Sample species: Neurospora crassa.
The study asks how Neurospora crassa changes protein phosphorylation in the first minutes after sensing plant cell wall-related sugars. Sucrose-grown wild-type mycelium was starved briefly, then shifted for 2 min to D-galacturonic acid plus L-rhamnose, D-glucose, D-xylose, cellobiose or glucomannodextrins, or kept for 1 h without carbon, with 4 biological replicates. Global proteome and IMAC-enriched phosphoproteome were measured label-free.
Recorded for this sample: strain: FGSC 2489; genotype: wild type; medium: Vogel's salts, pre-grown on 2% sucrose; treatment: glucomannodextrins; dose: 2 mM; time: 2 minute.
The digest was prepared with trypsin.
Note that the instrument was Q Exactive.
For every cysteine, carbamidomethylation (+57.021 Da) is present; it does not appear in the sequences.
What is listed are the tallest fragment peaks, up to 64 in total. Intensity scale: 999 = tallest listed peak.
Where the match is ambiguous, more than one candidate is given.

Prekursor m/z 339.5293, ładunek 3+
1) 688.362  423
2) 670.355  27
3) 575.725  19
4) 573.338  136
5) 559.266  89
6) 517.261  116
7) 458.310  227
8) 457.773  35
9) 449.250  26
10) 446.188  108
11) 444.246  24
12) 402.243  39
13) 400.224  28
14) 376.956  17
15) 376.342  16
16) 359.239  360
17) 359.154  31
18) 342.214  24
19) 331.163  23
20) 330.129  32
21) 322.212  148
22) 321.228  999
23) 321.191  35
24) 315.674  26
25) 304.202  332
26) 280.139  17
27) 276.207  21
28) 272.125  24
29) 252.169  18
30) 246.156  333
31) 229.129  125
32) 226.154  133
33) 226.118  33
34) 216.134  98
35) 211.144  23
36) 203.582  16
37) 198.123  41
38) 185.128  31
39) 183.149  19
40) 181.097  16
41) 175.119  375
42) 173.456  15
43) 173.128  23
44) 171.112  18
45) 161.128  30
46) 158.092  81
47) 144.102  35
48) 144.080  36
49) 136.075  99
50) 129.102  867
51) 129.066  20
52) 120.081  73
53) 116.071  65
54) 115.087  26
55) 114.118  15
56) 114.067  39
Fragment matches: 175.12 = y1 +R, 246.16 = y2 +A, 359.24 = y3 +L, 458.31 = y4 +V, 573.34 = y5 +D, 688.36 = y6 +D, 444.25 = b4, 559.27 = b5 +D, 280.14 = b5++, 158.09 = y1-NH3, 229.13 = y2-NH3, 342.21 = y3-NH3, 670.36 = y6-H2O, 400.22 = y7-NH3++, 173.13 = a2, 330.13 = int. DDV, 331.16 = int. SKD, 359.15 = int. KDD, 446.19 = int. SKDD
Proposed sequence: LSKDDVLAR (high)
Formula: C43H77N13O15; Calculated monoisotopic mass: 1015.5662 Da; Precursor error: -0.1 ppm; Explained intensity: 41%; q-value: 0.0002; Source protein: Pyruvate carboxylase (suc, Q7SHV6); Residues: 935-943; Precursor neutral mass: 1015.566 Da